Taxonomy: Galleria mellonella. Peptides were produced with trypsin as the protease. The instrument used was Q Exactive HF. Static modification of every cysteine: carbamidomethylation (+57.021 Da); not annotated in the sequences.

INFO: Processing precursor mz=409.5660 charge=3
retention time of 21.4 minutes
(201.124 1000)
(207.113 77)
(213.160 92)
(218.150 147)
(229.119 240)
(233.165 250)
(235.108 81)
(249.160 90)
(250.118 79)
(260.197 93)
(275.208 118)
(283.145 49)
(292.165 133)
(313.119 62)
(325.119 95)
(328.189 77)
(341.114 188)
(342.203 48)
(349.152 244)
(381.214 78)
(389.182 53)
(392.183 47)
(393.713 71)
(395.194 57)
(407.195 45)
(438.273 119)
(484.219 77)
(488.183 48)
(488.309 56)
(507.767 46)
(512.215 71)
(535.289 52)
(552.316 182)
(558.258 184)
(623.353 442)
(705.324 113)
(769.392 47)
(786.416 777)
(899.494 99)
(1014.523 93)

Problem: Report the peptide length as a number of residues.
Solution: The peptide has 10 residues.

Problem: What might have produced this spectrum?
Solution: VLDIYANYKK (99%)

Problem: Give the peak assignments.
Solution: 275.208 y(2), 438.273 y(3), 552.316 y(4), 623.353 y(5), 786.416 y(6), 393.713 y(6)++, 899.494 y(7), 1014.523 y(8), 507.767 y(8)++, 213.160 b(2), 328.189 b(3), 535.289 y(4)-NH3, 769.392 y(6)-NH3, 342.203 internal-LDI, 349.152 internal-YAN, 392.183 internal-DIY, 512.215 internal-YANY

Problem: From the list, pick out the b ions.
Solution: b2 and b3.

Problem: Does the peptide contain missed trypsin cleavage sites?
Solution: 1 missed, following K9.

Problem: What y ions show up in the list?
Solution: y2, y3, y4, y5, y6, y7 and y8.

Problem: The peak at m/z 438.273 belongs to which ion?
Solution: The signal at m/z 438.273 is annotated y(3): the last 3 residues (YKK), charge 1+.